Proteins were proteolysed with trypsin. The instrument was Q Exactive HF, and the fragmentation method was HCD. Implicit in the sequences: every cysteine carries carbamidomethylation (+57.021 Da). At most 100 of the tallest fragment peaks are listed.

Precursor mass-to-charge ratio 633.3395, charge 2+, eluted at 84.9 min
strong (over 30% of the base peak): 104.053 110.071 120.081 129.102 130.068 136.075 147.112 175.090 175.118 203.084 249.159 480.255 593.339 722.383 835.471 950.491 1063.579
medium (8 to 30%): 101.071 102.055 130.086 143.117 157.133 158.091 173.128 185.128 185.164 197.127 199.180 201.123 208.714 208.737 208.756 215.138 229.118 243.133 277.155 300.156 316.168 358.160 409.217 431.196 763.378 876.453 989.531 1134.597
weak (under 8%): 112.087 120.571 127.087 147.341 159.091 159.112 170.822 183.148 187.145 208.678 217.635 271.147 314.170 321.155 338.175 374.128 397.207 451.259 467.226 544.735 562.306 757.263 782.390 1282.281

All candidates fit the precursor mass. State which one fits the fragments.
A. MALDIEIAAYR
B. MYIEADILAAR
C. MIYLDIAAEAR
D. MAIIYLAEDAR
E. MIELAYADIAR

A, peptide MALDIEIAAYR. Matched b and y ions: 12 for A, 2 for B, 2 for C, 6 for D and 2 for E.

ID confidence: 99%
Marked peaks:
136.08  Y immonium
175.09  a2
203.08  b2
175.12  y1
722.38  y6
950.49  y8
593.34  y5
835.47  y7
104.05  M immonium
1063.58  y9
480.26  y4
201.12  int. LD-CO
431.20  b4
1134.60  y10
215.14  int. IE-CO
157.13  int. AL-CO
102.06  E immonium
229.12  int. LD
243.13  int. IE
358.16  int. DIE
185.13  int. AL
158.09  y1-NH3
409.22  y3
300.16  int. ALD
316.17  b3
321.16  y2-NH3
314.17  int. EIA
112.09  R-NH3 immonium